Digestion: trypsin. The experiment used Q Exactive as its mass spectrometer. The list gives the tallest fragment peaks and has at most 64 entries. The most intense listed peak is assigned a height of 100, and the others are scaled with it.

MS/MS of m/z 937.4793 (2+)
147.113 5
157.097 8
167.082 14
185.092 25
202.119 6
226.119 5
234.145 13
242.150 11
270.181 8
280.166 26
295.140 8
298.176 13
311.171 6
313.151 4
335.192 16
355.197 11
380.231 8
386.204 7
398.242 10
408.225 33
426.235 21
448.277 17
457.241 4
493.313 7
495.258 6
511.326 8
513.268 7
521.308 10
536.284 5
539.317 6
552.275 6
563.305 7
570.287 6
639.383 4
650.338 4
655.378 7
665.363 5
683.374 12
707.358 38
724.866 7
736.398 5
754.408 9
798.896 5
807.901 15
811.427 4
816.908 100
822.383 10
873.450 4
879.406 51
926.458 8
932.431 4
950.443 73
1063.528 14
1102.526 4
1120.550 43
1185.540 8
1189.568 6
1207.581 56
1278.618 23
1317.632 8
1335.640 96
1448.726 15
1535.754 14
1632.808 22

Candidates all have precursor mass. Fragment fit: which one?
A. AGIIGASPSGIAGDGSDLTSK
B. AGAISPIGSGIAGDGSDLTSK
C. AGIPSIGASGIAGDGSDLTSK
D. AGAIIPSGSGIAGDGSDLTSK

C fits best. Ion matches (b and y): 19 for A, 16 for B, 26 for C and 16 for D.

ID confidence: 99%
Fragment matches: y1 at 147.11, y2 at 234.15, y3 at 335.19, y4 at 448.28, y5 at 563.31, y6 at 650.34, y7 at 707.36, y8 at 822.38, y9 at 879.41, y10 at 950.44, y11 at 1063.53, y12 at 1120.55, y13 at 1207.58, y14 at 1278.62, y15 at 1335.64, y16 at 1448.73, y16(2+) at 724.87, y17 at 1535.75, y18 at 1632.81, y18(2+) at 816.91, y19(2+) at 873.45, b3 at 242.15, b5 at 426.24, b6 at 539.32, b9 at 754.41, b10 at 811.43, y10-H2O at 932.43, y13-H2O at 1189.57, y15-H2O at 1317.63, y18-H2O(2+) at 807.90, b5-H2O at 408.23, b6-H2O at 521.31, b9-H2O at 736.40, a5 at 398.24, a6 at 511.33, internal PS-CO at 157.10, internal PS-H2O at 167.08, internal PS at 185.09, internal IPS-H2O at 280.17, internal IPS at 298.18, internal GIPS at 355.20, internal PSIGAS at 513.27